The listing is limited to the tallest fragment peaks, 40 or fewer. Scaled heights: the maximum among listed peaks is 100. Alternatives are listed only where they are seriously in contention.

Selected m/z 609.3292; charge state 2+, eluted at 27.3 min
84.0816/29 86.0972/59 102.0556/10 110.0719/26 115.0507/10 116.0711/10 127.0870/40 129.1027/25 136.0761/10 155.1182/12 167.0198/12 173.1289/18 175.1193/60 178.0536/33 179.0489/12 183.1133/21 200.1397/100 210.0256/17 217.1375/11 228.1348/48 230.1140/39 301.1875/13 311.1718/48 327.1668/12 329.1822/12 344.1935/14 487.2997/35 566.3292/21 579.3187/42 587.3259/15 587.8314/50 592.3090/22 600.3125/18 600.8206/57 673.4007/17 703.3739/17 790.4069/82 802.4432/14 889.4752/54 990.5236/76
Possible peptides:
#1 NLTVSTN[+0.9840]ALQR (confident)
Modified residues: deamidation on N7; Chemical formula: C50H88N16O19; Precursor mass error: +2.2 ppm; Explained intensity: 54%; Order not shown by the fragments: N1-L2, T6-N7, A8-Q10
Identified fragments:
immonium L/I	86.0972
y(1)	175.1193
a(2)	200.1397
b(2)	228.1348
a(3)	301.1875
b(3)-18	311.1718
b(3)	329.1822
y(4)	487.2997
precursor-17^2	600.8206
y(6)	703.3739
y(7)	790.4069
y(8)	889.4752
y(9)	990.5236

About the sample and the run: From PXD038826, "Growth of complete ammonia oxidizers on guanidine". The origin of the sample is Candidatus Nitrospira inopinata. The peptides come from proteins digested with trypsin. Precursors were fragmented using HCD; instrument: Q Exactive HF.